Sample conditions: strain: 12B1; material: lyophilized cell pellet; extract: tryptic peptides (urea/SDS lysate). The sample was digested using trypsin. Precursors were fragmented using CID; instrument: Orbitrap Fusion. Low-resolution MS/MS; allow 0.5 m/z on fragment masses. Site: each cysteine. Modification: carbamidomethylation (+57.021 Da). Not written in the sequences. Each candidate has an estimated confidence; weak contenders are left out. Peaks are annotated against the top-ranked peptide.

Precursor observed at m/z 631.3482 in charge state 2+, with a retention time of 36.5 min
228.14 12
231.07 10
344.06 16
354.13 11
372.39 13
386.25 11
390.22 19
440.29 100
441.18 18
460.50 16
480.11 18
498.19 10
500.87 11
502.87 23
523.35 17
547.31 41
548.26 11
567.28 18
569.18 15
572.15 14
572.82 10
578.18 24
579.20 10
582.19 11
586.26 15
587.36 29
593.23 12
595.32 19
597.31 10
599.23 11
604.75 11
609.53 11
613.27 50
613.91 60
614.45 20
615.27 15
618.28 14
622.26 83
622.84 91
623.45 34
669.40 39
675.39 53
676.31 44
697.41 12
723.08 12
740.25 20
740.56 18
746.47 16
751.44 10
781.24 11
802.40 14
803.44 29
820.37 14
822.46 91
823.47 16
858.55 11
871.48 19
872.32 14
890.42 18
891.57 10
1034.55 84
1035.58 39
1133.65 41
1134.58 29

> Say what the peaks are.
228.14 [b2], 440.29 [y4], 441.18 [y4 M+1], 567.28 [y11^2], 593.23 [b5], 622.84 [parent-H2O^2], 669.40 [y7], 740.56 [y8], 751.44 [b7], 822.46 [b8], 823.47 [b8 M+1], 871.48 [y9], 1034.55 [y10], 1035.58 [y10 M+1], 1133.65 [y11], 1134.58 [y11 M+1]

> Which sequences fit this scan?
KVYMASAAPPVK, 0.99

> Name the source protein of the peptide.
Amidophosphoribosyltransferase (AB1Y20_022375, A0AB34JIM6), residues 449 to 460.

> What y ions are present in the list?
y4, y7, y8, y9, y10 and y11.

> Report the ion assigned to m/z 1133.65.
m/z 1133.65 is labelled y11, which refers to the last 11 residues (VYMASAAPPVK), charge 1+.

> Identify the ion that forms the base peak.
That peak, m/z 440.29, is y4: the last 4 residues (PPVK), charge 1+.